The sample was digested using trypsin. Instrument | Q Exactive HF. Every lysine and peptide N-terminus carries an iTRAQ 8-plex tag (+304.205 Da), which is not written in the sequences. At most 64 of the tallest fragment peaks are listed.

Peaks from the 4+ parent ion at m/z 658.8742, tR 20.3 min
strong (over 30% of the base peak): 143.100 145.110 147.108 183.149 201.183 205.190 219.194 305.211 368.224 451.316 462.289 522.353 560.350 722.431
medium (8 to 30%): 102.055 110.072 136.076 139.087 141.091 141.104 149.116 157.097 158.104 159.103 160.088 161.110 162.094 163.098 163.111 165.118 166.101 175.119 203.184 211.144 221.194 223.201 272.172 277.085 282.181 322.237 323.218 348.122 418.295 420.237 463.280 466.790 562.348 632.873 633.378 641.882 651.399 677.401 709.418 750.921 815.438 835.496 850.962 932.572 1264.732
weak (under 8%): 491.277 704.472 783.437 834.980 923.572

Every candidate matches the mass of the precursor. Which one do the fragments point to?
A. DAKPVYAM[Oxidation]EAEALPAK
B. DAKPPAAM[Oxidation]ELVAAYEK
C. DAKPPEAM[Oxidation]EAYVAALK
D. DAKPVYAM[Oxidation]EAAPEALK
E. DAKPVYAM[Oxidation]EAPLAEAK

Selected: E, DAKPVYAM[Oxidation]EAPLAEAK. Count the b and y ions that match: 14 for A, 5 for B, 5 for C, 13 for D and 16 for E.

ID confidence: near certain
Annotation: 451.316: y1, 522.353: y2, 462.289: b3^2+, 722.431: y4, 305.211: whole tag, 560.350: b5^2+, 136.076: imm(Y), 932.572: y6, 420.237: b1, 677.401: b7^2+, 641.882: b6^2+, 651.399: y3, 850.962: b10^2+, 815.438: b9^2+, 1264.732: b6-H2O, 463.280: a2, 102.055: imm(E), 348.122: internal-AM[Oxidation]E, 282.181: internal-APL, 633.378: y3-H2O, 466.790: y6^2+, 750.921: b8^2+, 632.873: b6-H2O^2+, 923.572: b3, 491.277: b2